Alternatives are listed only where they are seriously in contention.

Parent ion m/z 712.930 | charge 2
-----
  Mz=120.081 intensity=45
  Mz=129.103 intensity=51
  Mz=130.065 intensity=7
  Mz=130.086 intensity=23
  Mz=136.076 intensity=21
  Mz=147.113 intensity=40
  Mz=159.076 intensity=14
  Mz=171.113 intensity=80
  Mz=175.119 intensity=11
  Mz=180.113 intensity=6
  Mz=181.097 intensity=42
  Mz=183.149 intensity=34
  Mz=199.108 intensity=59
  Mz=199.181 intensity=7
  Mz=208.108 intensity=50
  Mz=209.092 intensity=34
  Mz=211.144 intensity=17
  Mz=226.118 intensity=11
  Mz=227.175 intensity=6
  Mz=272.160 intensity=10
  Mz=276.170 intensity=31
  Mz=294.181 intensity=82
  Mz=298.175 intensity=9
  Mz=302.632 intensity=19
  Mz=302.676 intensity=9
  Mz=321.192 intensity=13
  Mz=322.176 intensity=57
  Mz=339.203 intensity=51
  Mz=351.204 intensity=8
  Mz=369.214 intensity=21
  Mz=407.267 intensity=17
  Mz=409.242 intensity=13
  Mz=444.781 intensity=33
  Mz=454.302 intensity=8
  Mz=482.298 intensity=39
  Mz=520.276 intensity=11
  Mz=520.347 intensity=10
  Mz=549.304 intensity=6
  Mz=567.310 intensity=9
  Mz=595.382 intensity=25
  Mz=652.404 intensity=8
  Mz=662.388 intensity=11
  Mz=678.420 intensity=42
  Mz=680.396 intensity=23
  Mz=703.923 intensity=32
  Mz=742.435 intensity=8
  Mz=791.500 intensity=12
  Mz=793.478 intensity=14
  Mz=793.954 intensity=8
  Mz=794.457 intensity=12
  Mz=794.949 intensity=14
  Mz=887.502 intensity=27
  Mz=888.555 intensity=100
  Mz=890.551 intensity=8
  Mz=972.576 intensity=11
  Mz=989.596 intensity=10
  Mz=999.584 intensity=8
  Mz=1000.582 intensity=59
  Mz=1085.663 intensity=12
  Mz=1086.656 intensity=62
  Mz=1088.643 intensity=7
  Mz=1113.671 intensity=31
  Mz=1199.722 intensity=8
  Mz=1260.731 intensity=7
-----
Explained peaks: [(120.08, "imm(F)"), (129.10, "y1-H2O"), (130.09, "y1-NH3"), (147.11, "y1"), (159.08, "internal SA"), (171.11, "internal PT-CO"), (181.10, "internal PT-H2O"), (183.15, "internal PI-CO"), (199.11, "internal PT"), (199.18, "internal LI-CO"), (208.11, "b2-H2O"), (209.09, "b2-NH3"), (211.14, "internal PI"), (226.12, "b2"), (227.18, "internal LI"), (272.16, "internal ISA"), (276.17, "y2-H2O"), (294.18, "y2"), (298.18, "internal PIS"), (321.19, "b3-H2O"), (322.18, "b3-NH3"), (339.20, "b3"), (369.21, "internal PISA"), (407.27, "y3"), (409.24, "internal PIPT"), (444.78, "y8++"), (482.30, "internal PISAL"), (520.28, "b5-NH3"), (520.35, "y4"), (567.31, "internal PTPISA"), (595.38, "internal PISALI"), (678.42, "y6"), (703.92, "parent-H2O++"), (791.50, "y7"), (887.50, "b9-H2O"), (888.56, "y8"), (972.58, "y9-NH3"), (989.60, "y9"), (1000.58, "b10-H2O"), (1086.66, "y10"), (1113.67, "b11-H2O"), (1260.73, "b12-H2O")]
Top candidate: QPIPTPISALIFK (prob. 99%)
Mods: none | Chemical formula: C69H113N15O17 | Theoretical neutral mass: 1423.8439 Da | Bonds covered: 10 of 12 | Precursor neutral mass: 1423.845 Da | Residues whose order the peaks leave open: Q1-P2, S8-A9

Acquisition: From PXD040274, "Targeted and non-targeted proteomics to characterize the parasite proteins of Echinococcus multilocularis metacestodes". This sample is of Echinococcus multilocularis origin. Experimental condition: material: metacestode vesicle tissue; method: nanoLC C18, Q Exactive, data-dependent label-free. The digestion used trypsin. Dissociation method: HCD.